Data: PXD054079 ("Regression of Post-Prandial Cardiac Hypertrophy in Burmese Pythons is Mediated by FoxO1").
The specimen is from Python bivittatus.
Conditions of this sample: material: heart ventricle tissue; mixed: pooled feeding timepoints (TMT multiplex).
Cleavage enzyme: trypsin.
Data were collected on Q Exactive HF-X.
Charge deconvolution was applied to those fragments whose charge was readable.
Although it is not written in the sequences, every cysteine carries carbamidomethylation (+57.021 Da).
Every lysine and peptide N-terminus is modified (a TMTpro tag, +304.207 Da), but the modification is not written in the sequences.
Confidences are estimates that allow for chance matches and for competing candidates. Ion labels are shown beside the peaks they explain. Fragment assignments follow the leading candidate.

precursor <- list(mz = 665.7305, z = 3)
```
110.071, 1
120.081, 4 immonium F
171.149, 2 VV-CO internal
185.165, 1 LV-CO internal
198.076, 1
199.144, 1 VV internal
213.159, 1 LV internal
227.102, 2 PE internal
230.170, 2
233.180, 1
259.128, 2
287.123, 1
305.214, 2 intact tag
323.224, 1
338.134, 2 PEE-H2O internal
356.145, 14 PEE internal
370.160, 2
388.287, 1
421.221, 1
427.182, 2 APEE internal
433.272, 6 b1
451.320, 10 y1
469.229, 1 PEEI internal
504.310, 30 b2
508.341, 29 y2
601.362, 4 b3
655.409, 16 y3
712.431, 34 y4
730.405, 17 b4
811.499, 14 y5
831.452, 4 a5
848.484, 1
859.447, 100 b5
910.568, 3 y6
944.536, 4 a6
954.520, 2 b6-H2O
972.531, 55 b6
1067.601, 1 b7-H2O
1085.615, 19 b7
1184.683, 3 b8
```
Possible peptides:
  QAPEEILVVGFGK 99%
Modified residues: only the fixed ones
Molecular formula: C80[13C]14H153N17[15N]4O25
Matched intensity: 96%
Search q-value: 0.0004
Protein: Lysosome-associated membrane glycoprotein 1 (LAMP1, A0A9F2NAD8)
Residues: 78-90
Species: Python bivittatus
Precursor neutral mass: 1994.170 Da